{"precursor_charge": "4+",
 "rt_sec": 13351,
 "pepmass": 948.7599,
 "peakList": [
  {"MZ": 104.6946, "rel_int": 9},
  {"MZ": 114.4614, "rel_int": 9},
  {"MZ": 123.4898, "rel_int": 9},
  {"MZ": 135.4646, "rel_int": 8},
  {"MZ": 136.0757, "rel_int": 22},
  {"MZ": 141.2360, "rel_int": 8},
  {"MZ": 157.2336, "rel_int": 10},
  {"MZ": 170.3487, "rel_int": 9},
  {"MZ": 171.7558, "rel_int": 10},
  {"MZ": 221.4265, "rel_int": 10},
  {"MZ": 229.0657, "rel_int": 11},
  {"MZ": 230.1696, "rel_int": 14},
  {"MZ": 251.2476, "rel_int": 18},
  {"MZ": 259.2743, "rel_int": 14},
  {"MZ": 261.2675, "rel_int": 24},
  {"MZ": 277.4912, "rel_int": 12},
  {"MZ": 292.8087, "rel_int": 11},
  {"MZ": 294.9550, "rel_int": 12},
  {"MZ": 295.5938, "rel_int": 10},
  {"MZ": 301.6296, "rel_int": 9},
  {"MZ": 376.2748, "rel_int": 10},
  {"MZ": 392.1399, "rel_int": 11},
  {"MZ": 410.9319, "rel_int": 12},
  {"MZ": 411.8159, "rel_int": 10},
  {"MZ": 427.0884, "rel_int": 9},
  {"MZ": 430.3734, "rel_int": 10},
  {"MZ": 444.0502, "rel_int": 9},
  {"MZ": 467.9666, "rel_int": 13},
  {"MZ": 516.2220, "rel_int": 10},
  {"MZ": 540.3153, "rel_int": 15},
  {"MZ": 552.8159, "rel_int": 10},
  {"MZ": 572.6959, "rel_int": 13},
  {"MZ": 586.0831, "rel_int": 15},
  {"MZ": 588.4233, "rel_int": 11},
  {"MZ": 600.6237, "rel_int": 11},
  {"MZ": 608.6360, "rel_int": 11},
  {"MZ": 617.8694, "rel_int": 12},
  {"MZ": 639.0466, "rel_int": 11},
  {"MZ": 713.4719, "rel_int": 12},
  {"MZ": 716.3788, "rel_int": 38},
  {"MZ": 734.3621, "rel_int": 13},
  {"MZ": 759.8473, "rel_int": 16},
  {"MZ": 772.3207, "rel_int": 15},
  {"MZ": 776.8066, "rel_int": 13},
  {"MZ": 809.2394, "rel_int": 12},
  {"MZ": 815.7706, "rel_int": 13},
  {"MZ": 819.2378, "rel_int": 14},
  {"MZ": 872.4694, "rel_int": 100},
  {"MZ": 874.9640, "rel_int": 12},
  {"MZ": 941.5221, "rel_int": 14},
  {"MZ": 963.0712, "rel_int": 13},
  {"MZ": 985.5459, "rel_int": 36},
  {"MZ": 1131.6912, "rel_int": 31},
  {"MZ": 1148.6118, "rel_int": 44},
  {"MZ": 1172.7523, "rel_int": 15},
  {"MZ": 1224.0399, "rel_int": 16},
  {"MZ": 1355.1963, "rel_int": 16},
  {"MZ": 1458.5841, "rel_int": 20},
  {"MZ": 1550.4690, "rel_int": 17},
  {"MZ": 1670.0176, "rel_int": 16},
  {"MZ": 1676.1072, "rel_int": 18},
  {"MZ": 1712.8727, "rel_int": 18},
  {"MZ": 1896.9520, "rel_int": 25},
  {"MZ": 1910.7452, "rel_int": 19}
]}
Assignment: (tmt)-NLDSGVGLYAC(cam)DPEAYTTFK(tmt)PLFDAVIK(tmt), 90%
Error: +0.1 ppm | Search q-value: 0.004 | Source protein: Arginine kinase (MGAL_10B039074, A0A8B6G3L2) | Position in protein: 76-103 | Taxon: Mytilus galloprovincialis | Measured neutral mass: 3791.010 Da | Order taken from the database: N1-G5, V6-G7, A10-K20, P21-A25, V26-I27
Explained peaks:
872.47  b7+
1148.61  b9+
716.38  b5+
985.55  b8+
1131.69  y8+
136.08  imm Y
230.17  whole tag
588.42  y3+
376.27  y1+

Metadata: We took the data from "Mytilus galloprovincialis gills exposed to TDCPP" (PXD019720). Biological source: Mytilus galloprovincialis. Sample details: run type: fraction series; material: gills; mixed conditions: control, solvent control (acetone) and TDCPP 10 µg/L at 7 and 28 days; extract: high pH reversed-phase peptide fraction; fraction: fraction 6. The protein sample was treated with trypsin for digestion. Acquisition instrument: LTQ Orbitrap Elite.